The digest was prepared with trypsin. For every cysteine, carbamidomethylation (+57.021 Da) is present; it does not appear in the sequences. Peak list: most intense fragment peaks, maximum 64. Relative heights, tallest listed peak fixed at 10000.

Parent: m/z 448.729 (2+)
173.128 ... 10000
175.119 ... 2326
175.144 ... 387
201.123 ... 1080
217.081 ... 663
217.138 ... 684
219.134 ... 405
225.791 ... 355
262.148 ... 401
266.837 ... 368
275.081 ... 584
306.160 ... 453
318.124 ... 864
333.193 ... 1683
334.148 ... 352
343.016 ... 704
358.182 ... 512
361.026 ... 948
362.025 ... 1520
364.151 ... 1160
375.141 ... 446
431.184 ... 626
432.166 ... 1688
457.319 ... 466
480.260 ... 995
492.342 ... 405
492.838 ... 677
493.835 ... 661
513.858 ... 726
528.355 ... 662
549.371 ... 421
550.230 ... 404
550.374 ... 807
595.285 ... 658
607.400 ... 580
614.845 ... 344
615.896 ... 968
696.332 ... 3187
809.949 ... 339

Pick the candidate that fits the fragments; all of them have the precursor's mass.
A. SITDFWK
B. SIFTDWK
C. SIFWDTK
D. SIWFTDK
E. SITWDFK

A, which is SITDFWK. A count of matched b and y ions gives 5 for A, 3 for B, 2 for C, 2 for D and 3 for E.

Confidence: probable
Identified fragments: 173.128 (a2), 201.123 (b2), 217.081 (int. TD), 333.193 (y2), 364.151 (int. TDF), 480.260 (y3), 550.230 (int. TDFW), 595.285 (y4), 696.332 (y5)